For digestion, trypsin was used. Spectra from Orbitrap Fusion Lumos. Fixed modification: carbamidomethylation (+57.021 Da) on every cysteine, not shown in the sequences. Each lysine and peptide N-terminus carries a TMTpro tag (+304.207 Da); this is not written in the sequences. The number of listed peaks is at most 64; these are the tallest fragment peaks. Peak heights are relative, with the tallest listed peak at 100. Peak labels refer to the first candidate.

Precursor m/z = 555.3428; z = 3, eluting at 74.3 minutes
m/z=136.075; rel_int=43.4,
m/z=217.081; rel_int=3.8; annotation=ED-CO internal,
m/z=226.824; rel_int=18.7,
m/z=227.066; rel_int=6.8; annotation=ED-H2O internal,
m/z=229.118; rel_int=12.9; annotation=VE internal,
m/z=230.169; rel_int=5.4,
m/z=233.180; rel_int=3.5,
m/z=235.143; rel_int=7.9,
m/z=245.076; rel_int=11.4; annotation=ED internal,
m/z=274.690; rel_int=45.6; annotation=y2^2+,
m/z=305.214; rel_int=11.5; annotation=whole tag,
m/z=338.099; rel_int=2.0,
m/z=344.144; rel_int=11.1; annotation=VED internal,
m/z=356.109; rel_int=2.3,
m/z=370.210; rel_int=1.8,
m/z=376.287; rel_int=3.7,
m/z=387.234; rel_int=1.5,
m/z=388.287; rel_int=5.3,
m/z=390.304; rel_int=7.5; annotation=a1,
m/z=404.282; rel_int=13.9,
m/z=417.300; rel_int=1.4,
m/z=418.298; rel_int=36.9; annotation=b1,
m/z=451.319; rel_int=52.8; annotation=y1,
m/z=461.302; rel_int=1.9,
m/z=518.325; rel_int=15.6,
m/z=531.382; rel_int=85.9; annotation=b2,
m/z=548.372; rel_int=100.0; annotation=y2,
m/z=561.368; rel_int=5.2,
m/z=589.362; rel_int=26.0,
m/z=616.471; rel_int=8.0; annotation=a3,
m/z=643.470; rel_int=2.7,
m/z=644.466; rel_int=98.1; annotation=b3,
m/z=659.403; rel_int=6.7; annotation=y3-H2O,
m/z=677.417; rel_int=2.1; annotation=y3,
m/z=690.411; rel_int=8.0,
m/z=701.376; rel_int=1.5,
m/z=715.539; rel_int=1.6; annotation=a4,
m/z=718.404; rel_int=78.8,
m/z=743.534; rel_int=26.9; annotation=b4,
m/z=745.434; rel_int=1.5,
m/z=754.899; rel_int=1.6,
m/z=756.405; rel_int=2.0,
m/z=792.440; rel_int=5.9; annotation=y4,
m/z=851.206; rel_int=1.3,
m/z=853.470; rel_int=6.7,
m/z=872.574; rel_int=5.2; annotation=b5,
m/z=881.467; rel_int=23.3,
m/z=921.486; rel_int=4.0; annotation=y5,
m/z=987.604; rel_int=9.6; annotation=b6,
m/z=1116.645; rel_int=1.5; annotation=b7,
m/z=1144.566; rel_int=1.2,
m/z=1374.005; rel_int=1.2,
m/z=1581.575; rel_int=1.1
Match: ILIVEDEPK
Match confidence: near certain
Formula: C64[13C]14H132N12[15N]4O22 | Calculated mass: 1663.0053 Da | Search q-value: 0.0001